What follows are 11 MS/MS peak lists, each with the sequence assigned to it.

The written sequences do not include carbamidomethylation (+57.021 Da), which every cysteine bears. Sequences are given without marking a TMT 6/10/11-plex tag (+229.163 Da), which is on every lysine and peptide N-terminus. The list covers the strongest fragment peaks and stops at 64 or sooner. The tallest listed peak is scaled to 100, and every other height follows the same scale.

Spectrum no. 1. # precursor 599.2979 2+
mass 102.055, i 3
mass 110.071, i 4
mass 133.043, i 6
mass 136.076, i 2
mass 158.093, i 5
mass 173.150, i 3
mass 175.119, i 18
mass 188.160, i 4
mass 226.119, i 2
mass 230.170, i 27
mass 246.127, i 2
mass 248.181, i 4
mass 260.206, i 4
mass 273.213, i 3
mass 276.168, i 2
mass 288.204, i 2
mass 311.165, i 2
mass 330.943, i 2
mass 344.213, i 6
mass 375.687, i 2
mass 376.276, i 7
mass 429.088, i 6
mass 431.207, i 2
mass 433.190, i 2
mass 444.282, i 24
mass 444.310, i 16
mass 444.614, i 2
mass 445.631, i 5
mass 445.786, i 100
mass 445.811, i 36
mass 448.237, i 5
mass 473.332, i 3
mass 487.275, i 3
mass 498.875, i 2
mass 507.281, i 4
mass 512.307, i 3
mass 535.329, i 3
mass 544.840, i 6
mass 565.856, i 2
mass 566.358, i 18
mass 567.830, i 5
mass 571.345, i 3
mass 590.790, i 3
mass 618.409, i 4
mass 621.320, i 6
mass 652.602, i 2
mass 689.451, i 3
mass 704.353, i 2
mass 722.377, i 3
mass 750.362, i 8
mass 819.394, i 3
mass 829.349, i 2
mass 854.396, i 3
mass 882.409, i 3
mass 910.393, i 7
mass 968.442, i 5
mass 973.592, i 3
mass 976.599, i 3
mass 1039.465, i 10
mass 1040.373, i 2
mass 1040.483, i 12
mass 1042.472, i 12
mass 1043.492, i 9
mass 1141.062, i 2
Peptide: NYNECIR - near certain
Interpreted peaks: 102.055 (imm(E)); 133.043 (imm(C(cam))); 136.076 (imm(Y)); 158.093 (y1-17); 175.119 (y1); 230.170 (whole tag); 288.204 (y2); 344.213 (b1); 431.207 (y3-17); 448.237 (y3); 507.281 (b2); 590.790 (parent-17^2); 621.320 (b3); 750.362 (b4); 910.393 (b5)

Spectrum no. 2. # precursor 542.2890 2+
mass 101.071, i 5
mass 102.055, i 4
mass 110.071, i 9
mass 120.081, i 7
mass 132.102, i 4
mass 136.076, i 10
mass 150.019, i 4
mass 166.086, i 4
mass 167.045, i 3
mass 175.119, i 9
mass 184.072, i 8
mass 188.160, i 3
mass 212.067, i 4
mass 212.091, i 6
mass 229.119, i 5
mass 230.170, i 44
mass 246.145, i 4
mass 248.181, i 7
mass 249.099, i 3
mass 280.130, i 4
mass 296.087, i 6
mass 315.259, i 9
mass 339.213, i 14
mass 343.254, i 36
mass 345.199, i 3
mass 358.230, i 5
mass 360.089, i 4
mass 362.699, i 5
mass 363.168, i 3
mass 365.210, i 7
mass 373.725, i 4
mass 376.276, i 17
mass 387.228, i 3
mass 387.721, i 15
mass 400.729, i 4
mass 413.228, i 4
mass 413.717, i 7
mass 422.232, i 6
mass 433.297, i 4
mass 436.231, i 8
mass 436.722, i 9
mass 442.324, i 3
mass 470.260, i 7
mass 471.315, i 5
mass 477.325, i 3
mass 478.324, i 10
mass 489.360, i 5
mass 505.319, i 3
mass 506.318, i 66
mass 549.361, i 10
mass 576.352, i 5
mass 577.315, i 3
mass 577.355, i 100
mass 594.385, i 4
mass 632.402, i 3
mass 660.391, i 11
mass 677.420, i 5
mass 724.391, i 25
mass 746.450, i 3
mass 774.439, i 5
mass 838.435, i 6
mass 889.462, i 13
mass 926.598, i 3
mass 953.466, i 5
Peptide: LYAM[Oxidation]NNI - near certain
Interpreted peaks: 132.102 (y1); 136.076 (imm(Y)); 229.119 (y2-17); 230.170 (whole tag); 246.145 (y2); 315.259 (a1); 343.254 (b1); 478.324 (a2); 506.318 (b2); 549.361 (a3); 577.355 (b3); 660.391 (b4-64); 724.391 (b4); 774.439 (b5-64); 838.435 (b5)

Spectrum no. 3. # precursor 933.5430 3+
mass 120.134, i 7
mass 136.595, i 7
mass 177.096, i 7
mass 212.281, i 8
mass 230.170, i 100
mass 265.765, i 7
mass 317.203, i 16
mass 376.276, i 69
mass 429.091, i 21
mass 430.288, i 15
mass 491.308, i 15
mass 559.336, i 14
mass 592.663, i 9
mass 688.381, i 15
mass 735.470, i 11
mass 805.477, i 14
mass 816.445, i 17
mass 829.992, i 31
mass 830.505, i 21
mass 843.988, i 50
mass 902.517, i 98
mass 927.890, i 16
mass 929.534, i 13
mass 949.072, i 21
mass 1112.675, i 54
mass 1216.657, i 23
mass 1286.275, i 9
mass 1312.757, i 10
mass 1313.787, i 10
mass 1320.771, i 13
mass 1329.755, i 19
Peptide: SIEEQLGTEIKPIPSNIDK - near certain
Interpreted peaks: 317.203 (b1); 376.276 (y1); 430.288 (b2); 491.308 (y2); 559.336 (b3); 688.381 (b4); 735.470 (y9^2); 805.477 (y5); 816.445 (b5); 843.988 (b11^2); 902.517 (y6); 927.890 (parent-17^3); 929.534 (b6); 949.072 (b13^2); 1112.675 (y8); 1216.657 (b9)

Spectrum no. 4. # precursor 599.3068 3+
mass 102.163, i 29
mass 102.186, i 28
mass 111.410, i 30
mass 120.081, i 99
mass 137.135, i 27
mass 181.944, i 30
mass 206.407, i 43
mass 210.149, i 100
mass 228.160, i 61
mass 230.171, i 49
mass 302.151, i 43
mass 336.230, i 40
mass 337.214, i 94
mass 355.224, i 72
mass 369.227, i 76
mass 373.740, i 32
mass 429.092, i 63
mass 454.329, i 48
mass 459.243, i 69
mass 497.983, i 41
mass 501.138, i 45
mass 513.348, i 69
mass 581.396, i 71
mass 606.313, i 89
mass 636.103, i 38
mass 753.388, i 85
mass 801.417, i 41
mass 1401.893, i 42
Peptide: NDFFLEGPFMPPR - very likely
Interpreted peaks: 120.081 (imm(F)); 230.171 (whole tag); 302.151 (internal GPF); 369.227 (y3); 459.243 (b2); 606.313 (b3); 753.388 (b4); 801.417 (y7)

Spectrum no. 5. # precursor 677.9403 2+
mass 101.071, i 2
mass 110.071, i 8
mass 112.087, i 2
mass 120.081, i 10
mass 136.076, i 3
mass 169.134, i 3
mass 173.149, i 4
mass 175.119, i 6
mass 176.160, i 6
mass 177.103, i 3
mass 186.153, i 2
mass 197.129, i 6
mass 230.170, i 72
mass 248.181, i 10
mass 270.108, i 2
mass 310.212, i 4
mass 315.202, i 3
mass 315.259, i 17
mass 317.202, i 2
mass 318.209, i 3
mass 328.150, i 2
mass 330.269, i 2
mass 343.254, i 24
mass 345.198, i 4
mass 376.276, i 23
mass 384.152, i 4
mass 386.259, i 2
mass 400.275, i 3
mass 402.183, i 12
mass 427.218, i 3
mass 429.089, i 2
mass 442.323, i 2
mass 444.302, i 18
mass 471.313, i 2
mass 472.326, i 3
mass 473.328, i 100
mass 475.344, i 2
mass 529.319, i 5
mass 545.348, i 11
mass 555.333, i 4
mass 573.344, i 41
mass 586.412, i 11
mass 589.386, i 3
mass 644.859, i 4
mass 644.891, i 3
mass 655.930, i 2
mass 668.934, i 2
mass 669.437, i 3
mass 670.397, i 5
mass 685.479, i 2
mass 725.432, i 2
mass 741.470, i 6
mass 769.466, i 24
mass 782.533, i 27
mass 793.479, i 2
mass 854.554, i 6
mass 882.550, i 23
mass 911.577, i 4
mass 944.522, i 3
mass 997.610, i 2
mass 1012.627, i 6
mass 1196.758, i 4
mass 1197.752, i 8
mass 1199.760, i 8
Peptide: LTEPVIPK - near certain
Interpreted peaks: 169.134 (internal PV-28); 197.129 (internal PV); 230.170 (whole tag); 310.212 (internal PVI); 315.259 (a1); 328.150 (internal TEP); 343.254 (b1); 376.276 (y1); 427.218 (internal TEPV); 444.302 (b2); 473.328 (y2); 545.348 (a3); 555.333 (b3-18); 573.344 (b3); 586.412 (y3); 668.934 (parent-18^2); 669.437 (parent-18^2 isotope); 670.397 (b4); 685.479 (y4); 741.470 (a5); 769.466 (b5); 782.533 (y5); 854.554 (a6); 882.550 (b6); 911.577 (y6); 1012.627 (y7)

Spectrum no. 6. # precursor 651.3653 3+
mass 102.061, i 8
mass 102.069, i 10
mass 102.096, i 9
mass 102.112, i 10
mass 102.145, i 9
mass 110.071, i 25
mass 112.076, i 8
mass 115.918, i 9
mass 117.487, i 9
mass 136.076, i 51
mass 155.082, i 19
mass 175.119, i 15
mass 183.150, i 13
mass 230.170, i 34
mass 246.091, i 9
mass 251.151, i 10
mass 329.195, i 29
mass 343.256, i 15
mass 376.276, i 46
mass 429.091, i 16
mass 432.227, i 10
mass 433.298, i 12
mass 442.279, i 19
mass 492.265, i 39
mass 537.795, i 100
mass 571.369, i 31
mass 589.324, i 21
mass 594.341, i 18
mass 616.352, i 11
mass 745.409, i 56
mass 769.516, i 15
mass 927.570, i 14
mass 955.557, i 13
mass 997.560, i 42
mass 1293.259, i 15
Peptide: FDPVGPLPGSNSLLPGR - very likely
Interpreted peaks: 175.119 (y1); 230.170 (whole tag); 329.195 (y3); 442.279 (y4); 492.265 (b2); 589.324 (b3); 745.409 (b5); 955.557 (b7); 997.560 (y10)

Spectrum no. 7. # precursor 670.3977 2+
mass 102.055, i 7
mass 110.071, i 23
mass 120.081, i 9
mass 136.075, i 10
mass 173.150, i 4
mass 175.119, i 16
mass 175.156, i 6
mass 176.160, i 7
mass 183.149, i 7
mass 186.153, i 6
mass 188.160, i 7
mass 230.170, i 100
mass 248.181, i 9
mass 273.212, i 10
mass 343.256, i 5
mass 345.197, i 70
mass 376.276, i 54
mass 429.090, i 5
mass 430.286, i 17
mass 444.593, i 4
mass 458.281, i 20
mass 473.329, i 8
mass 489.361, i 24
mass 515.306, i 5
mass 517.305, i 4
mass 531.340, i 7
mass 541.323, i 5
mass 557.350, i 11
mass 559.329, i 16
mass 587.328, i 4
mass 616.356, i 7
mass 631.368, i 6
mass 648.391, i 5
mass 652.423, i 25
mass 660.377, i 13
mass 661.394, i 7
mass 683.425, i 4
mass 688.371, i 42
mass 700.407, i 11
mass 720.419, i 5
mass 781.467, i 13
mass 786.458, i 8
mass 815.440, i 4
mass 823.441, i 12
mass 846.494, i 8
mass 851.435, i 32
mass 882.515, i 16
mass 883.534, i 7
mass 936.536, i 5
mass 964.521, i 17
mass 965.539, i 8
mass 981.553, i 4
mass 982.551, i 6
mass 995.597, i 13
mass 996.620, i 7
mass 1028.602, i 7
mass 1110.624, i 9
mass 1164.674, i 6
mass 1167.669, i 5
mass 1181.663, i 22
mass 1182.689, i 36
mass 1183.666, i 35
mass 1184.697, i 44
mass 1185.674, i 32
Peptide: DLTEYLK - near certain
Interpreted peaks: 102.055 (imm(E)); 136.075 (imm(Y)); 230.170 (whole tag); 345.197 (b1); 376.276 (y1); 430.286 (a2); 458.281 (b2); 489.361 (y2); 541.323 (b3-18); 559.329 (b3); 652.423 (y3); 660.377 (a4); 661.394 (parent-18^2); 688.371 (b4); 781.467 (y4); 823.441 (a5); 851.435 (b5); 882.515 (y5); 964.521 (b6); 995.597 (y6)

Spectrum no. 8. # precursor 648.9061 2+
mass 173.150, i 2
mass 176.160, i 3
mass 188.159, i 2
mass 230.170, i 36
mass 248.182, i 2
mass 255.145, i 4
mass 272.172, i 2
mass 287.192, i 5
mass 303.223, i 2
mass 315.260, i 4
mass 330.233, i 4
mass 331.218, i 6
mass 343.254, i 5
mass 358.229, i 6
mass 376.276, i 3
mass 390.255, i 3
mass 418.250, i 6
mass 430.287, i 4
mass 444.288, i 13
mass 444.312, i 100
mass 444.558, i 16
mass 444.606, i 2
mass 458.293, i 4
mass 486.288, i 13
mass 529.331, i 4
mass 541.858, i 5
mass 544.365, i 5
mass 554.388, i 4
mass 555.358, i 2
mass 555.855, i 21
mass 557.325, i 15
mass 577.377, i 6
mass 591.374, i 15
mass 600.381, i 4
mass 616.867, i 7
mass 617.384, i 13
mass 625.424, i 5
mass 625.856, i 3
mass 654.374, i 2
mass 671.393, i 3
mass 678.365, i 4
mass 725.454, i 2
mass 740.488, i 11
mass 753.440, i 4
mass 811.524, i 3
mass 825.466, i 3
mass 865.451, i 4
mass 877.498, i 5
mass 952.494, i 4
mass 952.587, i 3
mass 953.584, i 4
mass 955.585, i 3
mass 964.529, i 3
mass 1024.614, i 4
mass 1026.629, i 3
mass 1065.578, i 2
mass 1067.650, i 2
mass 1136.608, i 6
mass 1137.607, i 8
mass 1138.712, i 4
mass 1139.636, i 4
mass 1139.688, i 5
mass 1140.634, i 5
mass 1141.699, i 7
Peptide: GAQAPVKAP - near certain
Interpreted peaks: 230.170 (whole tag); 287.192 (b1); 330.233 (a2); 358.229 (b2); 458.293 (a3); 486.288 (b3); 529.331 (a4); 544.365 (y3); 554.388 (internal PVK); 555.855 (b7^2); 557.325 (b4); 591.374 (b8^2); 625.424 (y4-18); 654.374 (b5); 725.454 (a6); 740.488 (y5); 753.440 (b6); 811.524 (y6)

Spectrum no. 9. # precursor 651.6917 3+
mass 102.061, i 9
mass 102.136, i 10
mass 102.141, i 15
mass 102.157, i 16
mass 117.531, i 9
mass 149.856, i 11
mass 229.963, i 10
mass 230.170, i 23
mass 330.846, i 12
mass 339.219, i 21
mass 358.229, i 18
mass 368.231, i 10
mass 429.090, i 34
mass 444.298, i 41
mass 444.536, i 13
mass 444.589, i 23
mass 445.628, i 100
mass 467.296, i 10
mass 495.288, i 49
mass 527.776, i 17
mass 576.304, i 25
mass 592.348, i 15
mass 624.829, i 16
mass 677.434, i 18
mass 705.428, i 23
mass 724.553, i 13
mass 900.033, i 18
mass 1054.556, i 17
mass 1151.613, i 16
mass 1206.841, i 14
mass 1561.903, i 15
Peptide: QHPLPPPAQNQNQVR - very likely
Interpreted peaks: 230.170 (whole tag); 358.229 (b1); 467.296 (a2); 495.288 (b2); 527.776 (y9^2); 576.304 (y10^2); 592.348 (b3); 624.829 (y11^2); 677.434 (a4); 705.428 (b4); 1054.556 (y9); 1151.613 (y10)

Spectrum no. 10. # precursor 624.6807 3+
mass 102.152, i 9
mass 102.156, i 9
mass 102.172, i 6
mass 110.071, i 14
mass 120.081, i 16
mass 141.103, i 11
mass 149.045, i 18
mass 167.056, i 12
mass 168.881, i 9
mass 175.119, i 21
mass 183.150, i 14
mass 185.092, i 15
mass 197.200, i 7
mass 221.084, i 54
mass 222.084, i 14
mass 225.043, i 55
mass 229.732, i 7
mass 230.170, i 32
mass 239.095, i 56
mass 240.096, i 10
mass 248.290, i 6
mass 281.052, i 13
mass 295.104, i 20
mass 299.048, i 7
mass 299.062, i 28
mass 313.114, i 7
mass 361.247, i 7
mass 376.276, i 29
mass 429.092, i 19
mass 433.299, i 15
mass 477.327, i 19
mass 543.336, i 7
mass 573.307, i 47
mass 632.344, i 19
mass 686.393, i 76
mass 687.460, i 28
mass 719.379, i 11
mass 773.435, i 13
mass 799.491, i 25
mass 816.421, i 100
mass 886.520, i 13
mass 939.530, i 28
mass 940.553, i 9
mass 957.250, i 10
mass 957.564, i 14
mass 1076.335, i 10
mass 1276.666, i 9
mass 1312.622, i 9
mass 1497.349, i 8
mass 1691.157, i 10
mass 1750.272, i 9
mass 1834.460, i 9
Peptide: DLDLLASVPSPSSVSR - near certain
Interpreted peaks: 175.119 (y1); 230.170 (whole tag); 573.307 (b3); 632.344 (y6); 686.393 (b4); 719.379 (y7); 799.491 (b5); 816.421 (y8); 939.530 (b7-18); 957.564 (b7)

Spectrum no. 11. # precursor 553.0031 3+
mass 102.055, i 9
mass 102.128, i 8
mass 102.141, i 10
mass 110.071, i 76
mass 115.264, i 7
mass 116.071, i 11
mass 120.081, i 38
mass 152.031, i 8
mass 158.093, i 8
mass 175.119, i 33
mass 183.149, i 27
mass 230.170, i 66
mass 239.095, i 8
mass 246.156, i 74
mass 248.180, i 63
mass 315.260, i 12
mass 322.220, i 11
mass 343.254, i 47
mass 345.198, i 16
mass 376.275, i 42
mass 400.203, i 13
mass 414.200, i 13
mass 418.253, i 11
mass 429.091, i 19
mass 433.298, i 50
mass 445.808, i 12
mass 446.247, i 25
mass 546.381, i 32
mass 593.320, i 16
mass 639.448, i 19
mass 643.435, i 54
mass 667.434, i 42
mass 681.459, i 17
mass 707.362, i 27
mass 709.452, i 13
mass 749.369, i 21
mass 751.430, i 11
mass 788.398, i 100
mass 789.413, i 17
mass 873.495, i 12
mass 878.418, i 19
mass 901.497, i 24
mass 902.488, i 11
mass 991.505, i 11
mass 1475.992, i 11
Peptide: LQSDDILPLGK - near certain
Interpreted peaks: 230.170 (whole tag); 315.260 (a1); 322.220 (y4^2); 343.254 (b1); 376.275 (y1); 433.298 (y2); 546.381 (y3); 643.435 (y4); 788.398 (b5)

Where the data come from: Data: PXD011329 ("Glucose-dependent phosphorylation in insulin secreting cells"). Taxon: Rattus norvegicus. Peptides were generated by digestion with trypsin. Acquisition was done on LTQ Orbitrap Elite.